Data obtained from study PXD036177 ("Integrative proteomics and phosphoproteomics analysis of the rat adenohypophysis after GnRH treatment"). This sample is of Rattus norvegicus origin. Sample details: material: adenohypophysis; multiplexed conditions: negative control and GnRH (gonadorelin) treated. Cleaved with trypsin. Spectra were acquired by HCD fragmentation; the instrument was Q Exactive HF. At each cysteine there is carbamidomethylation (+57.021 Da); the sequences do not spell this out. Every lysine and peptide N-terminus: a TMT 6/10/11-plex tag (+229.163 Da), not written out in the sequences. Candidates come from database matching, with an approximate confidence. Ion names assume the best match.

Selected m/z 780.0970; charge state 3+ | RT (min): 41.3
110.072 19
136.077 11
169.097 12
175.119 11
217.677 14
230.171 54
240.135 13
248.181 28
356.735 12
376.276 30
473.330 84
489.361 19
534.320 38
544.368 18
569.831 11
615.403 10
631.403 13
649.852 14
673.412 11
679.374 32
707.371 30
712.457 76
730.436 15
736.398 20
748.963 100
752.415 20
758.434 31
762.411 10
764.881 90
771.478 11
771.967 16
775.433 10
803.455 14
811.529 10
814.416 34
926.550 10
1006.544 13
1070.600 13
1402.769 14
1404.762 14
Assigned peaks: 230.17 is intact tag, 240.14 is internal PAA, 356.74 is y5^2+, 376.28 is y1, 473.33 is y2, 534.32 is b5^2+, 544.37 is y3, 569.83 is b6^2+, 615.40 is y4, 649.85 is b7^2+, 712.46 is y5, 811.53 is y6, 926.55 is y7
Ranking:
#1 KFAFDACNDVPAAPK (prob. 90%)
PTMs: only the fixed ones
Elemental formula: C98[13C]12H171N22[15N]3O28S
Bond coverage: 10 of 14
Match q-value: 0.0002